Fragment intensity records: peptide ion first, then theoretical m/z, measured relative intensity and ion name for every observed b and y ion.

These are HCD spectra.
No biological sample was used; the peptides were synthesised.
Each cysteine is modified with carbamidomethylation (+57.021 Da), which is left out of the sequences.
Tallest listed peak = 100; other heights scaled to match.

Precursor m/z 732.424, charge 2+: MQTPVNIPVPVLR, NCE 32
175.119 4 y1
260.106 38 b2
288.203 2 y2
361.154 19 b3
397.268 1 y7++
484.324 14 y4
552.350 7 y10++
583.393 2 y5
602.874 7 y11++
680.445 100 y6
784.402 3 b7
793.529 12 y7
907.572 26 y8
1006.641 7 y9
1103.693 69 y10
1204.741 21 y11

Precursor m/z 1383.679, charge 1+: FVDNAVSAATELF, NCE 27
362.171 9 b3
476.214 5 b4
547.251 100 b5
646.320 65 b6
733.352 19 b7
738.367 12 y7
804.389 45 b8
875.426 53 b9
976.473 24 b10
1105.516 27 b11
1218.600 16 b12

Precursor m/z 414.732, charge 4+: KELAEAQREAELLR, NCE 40
175.119 100 y1
201.147 2 y3++
258.145 13 b2
288.203 55 y2
301.187 2 y5++
371.229 28 b3
401.287 44 y3
442.266 17 b4
443.759 7 y7++
507.788 18 y8++
528.278 4 b9++
530.330 16 y4
543.307 32 y9++
571.309 9 b5
601.367 8 y5
607.828 6 y10++
730.409 8 y6
770.404 4 b7

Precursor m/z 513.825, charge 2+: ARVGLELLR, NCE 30
175.119 100 y1
228.146 23 b2
288.203 6 y2
327.214 2 b3
370.227 5 b7++
401.287 38 y3
478.306 7 y8++
497.319 8 b5
530.330 15 y4
626.362 68 b6
643.414 9 y5
700.435 57 y6
739.446 56 b7
799.504 76 y7
852.530 57 b8

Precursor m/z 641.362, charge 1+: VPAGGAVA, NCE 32
189.123 4 y2
197.128 14 b2
268.166 9 b3
325.187 9 b4
374.203 2 y5
382.208 10 b5
445.241 1 y6
453.246 100 b6
542.293 39 y7
552.314 26 b7

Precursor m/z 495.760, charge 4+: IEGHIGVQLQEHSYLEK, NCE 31
147.113 48 y1
243.134 15 b2
276.155 19 y2
304.164 7 b6++
388.701 14 y6++
389.239 9 y3
417.727 8 b8++
437.214 35 b4
550.298 7 b5
552.303 12 y4
560.962 36 y14+++
573.793 21 y9++
579.969 34 y15+++
607.320 13 b6
622.983 80 y16+++
637.822 16 y10++
639.335 33 y5
687.357 16 y11++
706.388 14 b7
715.867 100 y12++
772.409 43 y13++
776.394 32 y6
796.397 12 b14++
834.447 13 b8
905.436 35 y7
1033.495 21 y8
1146.579 11 y9

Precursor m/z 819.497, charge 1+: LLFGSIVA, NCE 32
189.123 27 y2
227.175 100 b2
374.244 22 b3
431.265 29 b4
518.297 88 b5
593.329 10 y6
631.381 25 b6
730.450 7 b7

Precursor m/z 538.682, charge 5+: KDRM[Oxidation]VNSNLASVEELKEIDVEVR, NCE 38
175.119 64 y1
244.129 4 b2
251.653 4 y4++
274.187 77 y2
380.692 7 b6++
400.230 3 b3
403.230 48 y3
424.208 15 b7++
481.230 100 b8++
494.277 20 y8++
502.298 65 y4
537.772 51 b9++
539.289 17 y14+++
550.819 9 y9++
573.290 16 b10++
615.340 5 y10++
616.806 11 b11++
617.325 55 y5
646.334 7 b5
679.862 17 y11++
729.396 7 y12++
730.409 43 y6
760.377 4 b6
772.912 15 y13++
808.430 4 y14++
859.452 68 y7
961.452 7 b8
987.547 31 y8
1100.631 9 y9
1229.674 4 y10

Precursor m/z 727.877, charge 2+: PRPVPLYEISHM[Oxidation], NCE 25
166.053 20 y1
254.161 79 b2
303.112 65 y2
390.144 67 y3
450.282 36 b4
476.766 12 b8++
503.228 24 y4
533.308 9 b9++
576.824 15 b10++
632.271 14 y5
645.354 100 b11++
660.419 14 b6
679.350 6 y11++
795.334 7 y6
823.482 20 b7
908.418 2 y7
952.525 40 b8
1005.471 26 y8
1065.609 54 b9
1152.641 45 b10
1201.592 42 y10
1289.700 11 b11